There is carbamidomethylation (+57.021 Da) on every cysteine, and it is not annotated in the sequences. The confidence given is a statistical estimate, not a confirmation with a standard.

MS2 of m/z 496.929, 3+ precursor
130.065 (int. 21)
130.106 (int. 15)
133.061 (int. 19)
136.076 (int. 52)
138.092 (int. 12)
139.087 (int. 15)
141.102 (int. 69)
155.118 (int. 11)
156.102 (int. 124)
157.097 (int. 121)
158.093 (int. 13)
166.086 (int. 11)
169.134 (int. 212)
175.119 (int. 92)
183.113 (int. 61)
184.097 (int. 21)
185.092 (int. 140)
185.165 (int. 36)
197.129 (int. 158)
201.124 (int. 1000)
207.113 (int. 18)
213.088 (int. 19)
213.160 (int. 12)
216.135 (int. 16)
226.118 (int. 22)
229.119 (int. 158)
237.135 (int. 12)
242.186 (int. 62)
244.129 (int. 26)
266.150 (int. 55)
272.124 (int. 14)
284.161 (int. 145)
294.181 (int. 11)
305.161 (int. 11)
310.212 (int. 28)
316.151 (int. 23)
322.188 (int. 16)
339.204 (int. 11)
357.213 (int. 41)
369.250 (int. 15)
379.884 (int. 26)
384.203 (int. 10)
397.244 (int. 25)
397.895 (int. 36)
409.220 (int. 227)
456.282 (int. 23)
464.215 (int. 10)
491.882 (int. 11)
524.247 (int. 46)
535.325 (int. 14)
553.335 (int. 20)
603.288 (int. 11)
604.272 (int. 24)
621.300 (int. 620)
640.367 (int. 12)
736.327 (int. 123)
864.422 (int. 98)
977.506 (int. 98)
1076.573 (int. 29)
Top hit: DISPVLKDPDSFR
Assignment confidence: firm
Modifications: none | Cleavages seen: 11 of 12 | Protein match: Adenine phosphoribosyltransferase (APRT, F6RHD5) | Species: Equus caballus | Termini: one end was not made by the enzyme | Order taken from the database: D1-I2
Peaks accounted for:
130.065 (int. 21) <?>
130.106 (int. 15) <?>
133.061 (int. 19) <?>
136.076 (int. 52) <?>
138.092 (int. 12) <?>
139.087 (int. 15) <?>
141.102 (int. 69) <?>
155.118 (int. 11) <?>
156.102 (int. 124) <?>
157.097 (int. 121) <internal SP-CO>
158.093 (int. 13) <y1-NH3>
166.086 (int. 11) <?>
169.134 (int. 212) <internal PV-CO>
175.119 (int. 92) <y1>
183.113 (int. 61) <?>
184.097 (int. 21) <?>
185.092 (int. 140) <internal SP>
185.165 (int. 36) <internal VL-CO>
197.129 (int. 158) <internal PV>
201.124 (int. 1000) <a2>
207.113 (int. 18) <?>
213.088 (int. 19) <internal DP>
213.160 (int. 12) <internal VL>
216.135 (int. 16) <internal KD-CO>
226.118 (int. 22) <?>
229.119 (int. 158) <b2>
237.135 (int. 12) <?>
242.186 (int. 62) <internal LK>
244.129 (int. 26) <internal KD>
266.150 (int. 55) <internal SPV-H2O>
272.124 (int. 14) <?>
284.161 (int. 145) <internal SPV>
294.181 (int. 11) <?>
305.161 (int. 11) <y2-NH3>
310.212 (int. 28) <internal PVL>
316.151 (int. 23) <b3>
322.188 (int. 16) <y2>
339.204 (int. 11) <?>
357.213 (int. 41) <internal LKD>
369.250 (int. 15) <?>
379.884 (int. 26) <?>
384.203 (int. 10) <?>
397.244 (int. 25) <internal ISPV>
397.895 (int. 36) <?>
409.220 (int. 227) <y3>
456.282 (int. 23) <internal VLKD>
464.215 (int. 10) <?>
491.882 (int. 11) <?>
524.247 (int. 46) <y4>
535.325 (int. 14) <?>
553.335 (int. 20) <internal PVLKD>
603.288 (int. 11) <y5-H2O>
604.272 (int. 24) <y5-NH3>
621.300 (int. 620) <y5>
640.367 (int. 12) <?>
736.327 (int. 123) <y6>
864.422 (int. 98) <y7>
977.506 (int. 98) <y8>
1076.573 (int. 29) <y9>

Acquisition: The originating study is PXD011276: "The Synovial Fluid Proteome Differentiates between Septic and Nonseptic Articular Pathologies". Taxonomy: Equus caballus. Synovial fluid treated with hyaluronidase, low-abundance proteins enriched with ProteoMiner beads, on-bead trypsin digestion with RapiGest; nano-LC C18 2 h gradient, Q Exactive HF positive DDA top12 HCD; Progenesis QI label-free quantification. Protease: trypsin.